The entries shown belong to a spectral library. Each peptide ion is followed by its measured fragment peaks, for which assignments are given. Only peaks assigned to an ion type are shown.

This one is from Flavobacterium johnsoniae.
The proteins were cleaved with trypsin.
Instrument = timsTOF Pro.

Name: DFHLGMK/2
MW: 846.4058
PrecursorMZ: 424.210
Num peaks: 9
335.174 9 y3
382.150 43 b3-H2O
400.161 100 b3
415.199 11 prec-H2O++
448.258 15 y4
455.240 11 FHLG internal
570.272 18 b5
585.323 32 y5
701.303 16 b6
Reliability: highly likely

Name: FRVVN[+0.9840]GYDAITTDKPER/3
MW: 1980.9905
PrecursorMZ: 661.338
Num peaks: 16
373.192 2 y6++
414.712 2 y7-H2O++
423.722 2 y7++
476.725 2 b8++
515.782 2 y9++
529.309 8 y4
617.334 7 b5
644.331 4 y5
655.340 2 prec-H2O+++
674.362 1 b6
745.381 11 y6
846.427 10 y7
952.453 10 b8
1023.486 16 b9
1030.540 1 y9
1982.000 100 prec
Reliability: highly likely